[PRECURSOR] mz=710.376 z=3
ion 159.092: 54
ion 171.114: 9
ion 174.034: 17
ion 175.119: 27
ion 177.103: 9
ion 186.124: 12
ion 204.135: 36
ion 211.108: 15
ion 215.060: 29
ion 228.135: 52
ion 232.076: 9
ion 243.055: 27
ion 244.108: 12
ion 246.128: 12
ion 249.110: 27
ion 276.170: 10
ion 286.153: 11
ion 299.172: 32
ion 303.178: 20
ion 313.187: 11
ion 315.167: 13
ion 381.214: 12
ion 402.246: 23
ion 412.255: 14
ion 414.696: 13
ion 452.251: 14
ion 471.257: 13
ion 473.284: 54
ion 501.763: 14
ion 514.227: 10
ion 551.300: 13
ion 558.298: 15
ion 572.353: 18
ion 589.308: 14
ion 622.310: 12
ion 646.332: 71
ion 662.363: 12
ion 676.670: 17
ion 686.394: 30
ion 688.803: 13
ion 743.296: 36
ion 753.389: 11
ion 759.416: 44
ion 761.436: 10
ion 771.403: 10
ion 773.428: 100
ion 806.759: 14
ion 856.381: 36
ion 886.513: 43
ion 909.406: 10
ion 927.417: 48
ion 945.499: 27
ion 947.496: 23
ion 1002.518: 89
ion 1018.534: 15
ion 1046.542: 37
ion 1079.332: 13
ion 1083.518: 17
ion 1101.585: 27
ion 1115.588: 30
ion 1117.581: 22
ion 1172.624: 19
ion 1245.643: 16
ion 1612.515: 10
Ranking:
* VQALQGSSLGAAC[+57.0215]LSNVAVQR	secure
Molecular formula: C88H153N29O30S
Calculated mass: 2128.1059 Da
Bonds covered: 15 of 20
Protein's organism: Chlamydomonas reinhardtii
Peak assignments: 175.12 y(1) | 303.18 y(2) | 402.25 y(3) | 473.28 y(4) | 572.35 y(5) | 686.39 y(6) | 773.43 y(7) | 886.51 y(8) | 1046.54 y(9) | 1117.58 y(10) | 1245.64 y(12) | 228.14 b(2) | 299.17 b(3) | 412.26 b(4) | 771.40 b(8) | 286.15 y(2)-NH3 | 211.11 b(2)-NH3 | 753.39 b(8)-H2O | 313.19 int QAL | 315.17 int LSN

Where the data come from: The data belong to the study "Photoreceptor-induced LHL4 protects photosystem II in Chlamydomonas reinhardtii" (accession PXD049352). Taxonomy: Chlamydomonas reinhardtii. Mildly lysed cells crosslinked with DMTMM, thylakoids purified and separated by BN-PAGE; LHL4 bands excised, re-crosslinked, in-gel digested; 180 min LC gradient, Orbitrap Exploris 480, stepped HCD, charge 3-8. The proteins were cleaved with trypsin. Recorded on Orbitrap Exploris 480.